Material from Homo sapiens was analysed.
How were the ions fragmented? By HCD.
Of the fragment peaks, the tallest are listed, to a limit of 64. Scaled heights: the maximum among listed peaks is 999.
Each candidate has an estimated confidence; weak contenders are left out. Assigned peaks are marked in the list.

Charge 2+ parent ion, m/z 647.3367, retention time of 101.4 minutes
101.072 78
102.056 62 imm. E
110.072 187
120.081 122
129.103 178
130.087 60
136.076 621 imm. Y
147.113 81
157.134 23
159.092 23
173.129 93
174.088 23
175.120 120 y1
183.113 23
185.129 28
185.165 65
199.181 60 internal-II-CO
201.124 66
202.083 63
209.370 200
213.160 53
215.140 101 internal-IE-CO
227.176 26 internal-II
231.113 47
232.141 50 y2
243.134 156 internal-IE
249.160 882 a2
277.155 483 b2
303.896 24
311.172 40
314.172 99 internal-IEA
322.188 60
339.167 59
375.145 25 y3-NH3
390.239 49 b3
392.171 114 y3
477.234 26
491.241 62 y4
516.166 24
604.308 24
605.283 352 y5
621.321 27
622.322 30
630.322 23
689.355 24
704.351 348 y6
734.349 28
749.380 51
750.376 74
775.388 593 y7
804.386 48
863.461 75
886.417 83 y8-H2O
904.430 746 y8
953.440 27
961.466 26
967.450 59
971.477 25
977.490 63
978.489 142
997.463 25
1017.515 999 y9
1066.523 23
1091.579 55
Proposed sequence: YIIEAVNVC[Carbamidomethyl]GR
Confidence: 99%
Calculated monoisotopic mass: 1292.6547 Da; Intensity explained: 71%; Bond coverage: 9 of 10; Organism: Homo sapiens